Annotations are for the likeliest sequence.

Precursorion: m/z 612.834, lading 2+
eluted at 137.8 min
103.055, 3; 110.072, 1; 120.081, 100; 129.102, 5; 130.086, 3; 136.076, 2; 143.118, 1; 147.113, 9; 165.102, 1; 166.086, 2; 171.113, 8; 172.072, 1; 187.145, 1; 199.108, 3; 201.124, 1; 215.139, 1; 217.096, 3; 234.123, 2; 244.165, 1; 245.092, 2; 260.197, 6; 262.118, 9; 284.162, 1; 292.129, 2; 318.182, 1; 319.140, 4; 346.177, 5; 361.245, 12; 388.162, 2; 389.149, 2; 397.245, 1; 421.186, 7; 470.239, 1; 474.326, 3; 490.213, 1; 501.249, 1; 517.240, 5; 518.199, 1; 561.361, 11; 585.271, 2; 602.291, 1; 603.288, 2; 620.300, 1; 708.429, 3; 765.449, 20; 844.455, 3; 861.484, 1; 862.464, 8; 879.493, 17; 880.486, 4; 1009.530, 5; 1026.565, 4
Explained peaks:
  147.113 y1
  260.197 y2
  361.245 y3
  474.326 y4
  561.361 y5
  708.429 y6
  765.449 y7
  879.493 y8
  1026.565 y9
  199.108 b2
  346.177 b3
  517.240 b5
  129.102 y1-H2O
  130.086 y1-NH3
  861.484 y8-H2O
  862.464 y8-NH3
  1009.530 y9-NH3
  171.113 a2
  318.182 a3
  172.072 int(NG)
  187.145 int(IT-CO)
  201.124 int(SI)
  215.139 int(IT)
  234.123 int(FN-CO)
  262.118 int(FN)
  292.129 int(GFS)
  319.140 int(FNG)
  120.081 imm. F
Potential peptides:
- (+27.99)-GIFNGFSITLK 85%
Mods: formylation on the N-terminus
Chemical formula: C58H89N13O16
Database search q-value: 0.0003
Residues the ladder does not order: G1-I2

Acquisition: This sample is of Mus musculus origin. Experimental condition: genotype: wild type; material: heart; extract: integral membrane fraction (carbonate-extracted); time: adult. The protease used was trypsin.